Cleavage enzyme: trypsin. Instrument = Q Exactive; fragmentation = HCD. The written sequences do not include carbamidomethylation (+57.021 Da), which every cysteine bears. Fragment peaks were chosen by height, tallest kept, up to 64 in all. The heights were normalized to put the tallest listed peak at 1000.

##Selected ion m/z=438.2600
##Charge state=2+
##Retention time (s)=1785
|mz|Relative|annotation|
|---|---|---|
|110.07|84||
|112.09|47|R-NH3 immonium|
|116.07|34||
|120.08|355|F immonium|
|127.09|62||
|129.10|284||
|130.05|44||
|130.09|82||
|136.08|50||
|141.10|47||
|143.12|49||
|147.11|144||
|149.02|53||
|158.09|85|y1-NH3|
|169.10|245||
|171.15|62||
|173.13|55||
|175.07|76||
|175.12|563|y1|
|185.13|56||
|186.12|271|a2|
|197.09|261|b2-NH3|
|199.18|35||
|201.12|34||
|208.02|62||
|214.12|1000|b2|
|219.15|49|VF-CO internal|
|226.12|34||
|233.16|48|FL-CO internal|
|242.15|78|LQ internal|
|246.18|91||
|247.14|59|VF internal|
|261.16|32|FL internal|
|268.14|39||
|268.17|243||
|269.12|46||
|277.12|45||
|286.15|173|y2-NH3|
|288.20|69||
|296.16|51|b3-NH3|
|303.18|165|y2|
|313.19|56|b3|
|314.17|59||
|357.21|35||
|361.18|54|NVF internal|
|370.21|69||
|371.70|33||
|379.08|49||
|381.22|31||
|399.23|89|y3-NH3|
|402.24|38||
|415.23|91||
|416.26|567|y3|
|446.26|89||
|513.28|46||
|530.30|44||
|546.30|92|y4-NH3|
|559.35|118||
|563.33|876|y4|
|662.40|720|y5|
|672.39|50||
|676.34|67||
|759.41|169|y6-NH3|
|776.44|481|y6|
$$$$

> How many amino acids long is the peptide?
Number of residues: 7.

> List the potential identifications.
VNVFLQR
Match probability: 99%

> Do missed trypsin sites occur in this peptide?
Zero missed sites.